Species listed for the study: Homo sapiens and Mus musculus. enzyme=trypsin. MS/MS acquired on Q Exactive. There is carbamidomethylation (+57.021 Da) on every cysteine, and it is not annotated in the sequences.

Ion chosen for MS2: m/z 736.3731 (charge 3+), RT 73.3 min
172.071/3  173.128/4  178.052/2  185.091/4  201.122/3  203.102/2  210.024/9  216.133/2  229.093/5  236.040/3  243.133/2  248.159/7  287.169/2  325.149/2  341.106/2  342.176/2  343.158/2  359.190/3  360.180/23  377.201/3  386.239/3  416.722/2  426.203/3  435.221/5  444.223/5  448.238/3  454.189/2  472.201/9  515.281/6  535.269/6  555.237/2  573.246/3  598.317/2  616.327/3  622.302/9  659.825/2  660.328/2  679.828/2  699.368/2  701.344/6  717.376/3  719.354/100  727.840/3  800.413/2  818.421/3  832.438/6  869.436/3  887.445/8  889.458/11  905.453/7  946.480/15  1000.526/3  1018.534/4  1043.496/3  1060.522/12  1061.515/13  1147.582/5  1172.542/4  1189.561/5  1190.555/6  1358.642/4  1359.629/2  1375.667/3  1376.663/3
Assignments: y7 at 719.354, y7^2 at 360.180, y10 at 946.480, y11 at 1060.522, y9 at 889.458, y6 at 622.302, internal PSSAE at 472.201, b9-H2O at 887.445, y2 at 248.159, b9 at 905.453, y5 at 535.269, y12 M+1 at 1190.555, y7-H2O at 701.344, y8 at 832.438, b5 at 515.281, internal NGG at 229.093, b9-H2O^2 at 444.223, y12 at 1189.561, b11 at 1147.582, y12-NH3 at 1172.542, b10 at 1018.534, internal SL-CO at 173.128, b14-NH3 at 1358.642, internal PS at 185.091, internal SL at 201.122, b14 M+1 at 1376.663, y4 at 448.238, b4 at 386.239, y3 at 377.201, b10-H2O at 1000.526, y11-NH3 at 1043.496, b6 at 616.327, internal NG at 172.071, b14 at 1375.667, b7^2 at 359.190, b7 at 717.376, b8 at 818.421, internal PSSAET at 573.246, internal PSSA at 343.158, b8-H2O at 800.413, b13^2 M+1 at 660.328, b14-NH3^2 at 679.828, internal NGGL at 342.176, b6-H2O at 598.317, internal LE at 243.133, b7-H2O at 699.368, internal SK at 216.133, y8^2 at 416.722, b13^2 at 659.825, b3 at 287.169, internal TT at 203.102
Suggested sequence: ASKVETTTSLENGGLPSSAETK
Conf.: 99%
PTMs: none | Molecular formula: C91H155N25O38 | Bond coverage: 18 of 21 | Organism: Mus musculus | Observed mass: 2206.097 Da | Order taken from the database: A1-K3, T21-K22